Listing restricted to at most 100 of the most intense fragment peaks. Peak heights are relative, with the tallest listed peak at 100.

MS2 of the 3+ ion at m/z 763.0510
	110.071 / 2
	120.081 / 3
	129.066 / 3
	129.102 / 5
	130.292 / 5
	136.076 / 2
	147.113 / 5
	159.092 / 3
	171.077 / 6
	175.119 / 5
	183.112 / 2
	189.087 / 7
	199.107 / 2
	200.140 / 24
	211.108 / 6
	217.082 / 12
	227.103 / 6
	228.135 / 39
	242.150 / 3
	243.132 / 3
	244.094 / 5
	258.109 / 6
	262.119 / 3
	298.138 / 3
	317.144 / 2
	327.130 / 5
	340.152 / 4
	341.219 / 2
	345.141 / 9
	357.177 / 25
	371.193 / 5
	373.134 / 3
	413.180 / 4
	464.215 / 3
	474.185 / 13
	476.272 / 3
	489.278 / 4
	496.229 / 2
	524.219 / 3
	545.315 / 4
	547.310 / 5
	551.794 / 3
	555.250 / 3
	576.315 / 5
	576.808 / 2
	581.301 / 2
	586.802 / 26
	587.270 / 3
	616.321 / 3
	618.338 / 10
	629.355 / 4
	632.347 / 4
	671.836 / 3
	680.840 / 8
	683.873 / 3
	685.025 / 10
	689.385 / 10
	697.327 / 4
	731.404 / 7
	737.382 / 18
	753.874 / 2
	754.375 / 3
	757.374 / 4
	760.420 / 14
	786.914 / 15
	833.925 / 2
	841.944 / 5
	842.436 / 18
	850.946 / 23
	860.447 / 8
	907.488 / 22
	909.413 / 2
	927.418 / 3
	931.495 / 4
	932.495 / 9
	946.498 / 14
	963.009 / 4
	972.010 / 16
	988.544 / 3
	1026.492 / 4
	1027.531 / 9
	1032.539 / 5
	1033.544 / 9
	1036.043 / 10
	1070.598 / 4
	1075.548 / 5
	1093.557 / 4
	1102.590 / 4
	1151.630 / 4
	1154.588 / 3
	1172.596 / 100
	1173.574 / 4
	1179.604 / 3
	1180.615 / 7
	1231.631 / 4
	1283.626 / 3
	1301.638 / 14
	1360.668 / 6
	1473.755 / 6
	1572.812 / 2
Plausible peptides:
- TDQEIQVLEENKELENSLR | 99%
PTMs: none
Calculated mass: 2286.1339 Da
Error: -1.2 ppm
Backbone bonds with an ion: 15 of 18
Organism: Mus musculus
Observed mass: 2286.131 Da
Order taken from the database: L14-E15, N16-L18
Interpreted peaks:
357.177: internal LEN
850.946: y14²⁺
907.488: y15²⁺
842.436: y7-H2O
737.382: y12²⁺
972.010: y16²⁺
786.914: y13²⁺
474.185: b4
217.082: b2
1036.043: y17²⁺
1027.531: y17-NH3²⁺
345.141: b3
680.840: y11²⁺
860.447: y7
731.404: y6
189.087: a2
1360.668: y11
1473.755: y12
841.944: y14-H2O²⁺
327.130: b3-H2O
371.193: internal QEI
175.119: y1
1231.631: y10
1093.557: y18²⁺
489.278: y4
1102.590: y9
757.374: parent-NH3³⁺
963.009: y16-H2O²⁺
616.321: y10²⁺
587.270: b5
988.544: y8
373.134: internal DQE
551.794: y9²⁺
671.836: y11-H2O²⁺
317.144: a3
341.219: internal IQV
1572.812: y13

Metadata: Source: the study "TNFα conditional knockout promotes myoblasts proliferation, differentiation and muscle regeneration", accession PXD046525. Sample from Mus musculus. Sample details: material: primary myoblasts; genotype: floxed control (Tnf flox); time: 2 days differentiation; extract: cytoplasmic protein fraction. The protein sample was treated with trypsin for digestion. How were the spectra acquired? On Orbitrap Exploris 480, using HCD.